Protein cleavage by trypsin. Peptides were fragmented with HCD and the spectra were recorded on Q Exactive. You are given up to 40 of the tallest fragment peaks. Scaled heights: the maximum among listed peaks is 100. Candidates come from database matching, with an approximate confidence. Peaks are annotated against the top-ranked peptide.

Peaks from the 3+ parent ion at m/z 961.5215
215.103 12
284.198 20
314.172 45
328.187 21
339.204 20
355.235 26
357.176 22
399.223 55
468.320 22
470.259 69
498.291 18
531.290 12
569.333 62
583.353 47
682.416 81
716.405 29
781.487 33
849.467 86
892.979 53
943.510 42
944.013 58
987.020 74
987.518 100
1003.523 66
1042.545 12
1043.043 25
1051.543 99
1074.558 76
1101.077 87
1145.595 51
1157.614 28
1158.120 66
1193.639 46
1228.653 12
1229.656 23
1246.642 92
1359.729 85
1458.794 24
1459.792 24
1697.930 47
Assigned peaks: y21++ M+1 = 987.52; y22++ = 1051.54; y13 = 1246.64; y23++ = 1101.08; y18++ = 849.47; y14 = 1359.73; b7 = 682.42; y11 = 1074.56; y21++ = 987.02; y10 = 1003.52; y24++ M+1 = 1158.12; b6 = 569.33; y20++ M+1 = 944.01; int(DVLA) = 399.22; y19++ = 892.98; y12 = 1145.60; y18 = 1697.93; b3 = 314.17; y20++ = 943.51; b8 = 781.49; y7 = 716.41; y24++ = 1157.61; int(VLAA) = 355.24; y22-NH3++ = 1043.04; y15 M+1 = 1459.79; y15 = 1458.79; int(TSPA) = 357.18; int(DVL) = 328.19; int(PAAV) = 339.20; int(VLA) = 284.20; b5 = 498.29; b2 = 215.10; y26++ = 1228.65; y5 = 531.29; y22-H2O++ = 1042.55
Peptide: VDVLAALVESTSPAAVITAAGTEGKEVAGR
Assignment confidence: firm
Calculated monoisotopic mass: 2881.5397 Da | Precursor error: +1.0 ppm | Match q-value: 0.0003 | Observed mass: 2881.543 Da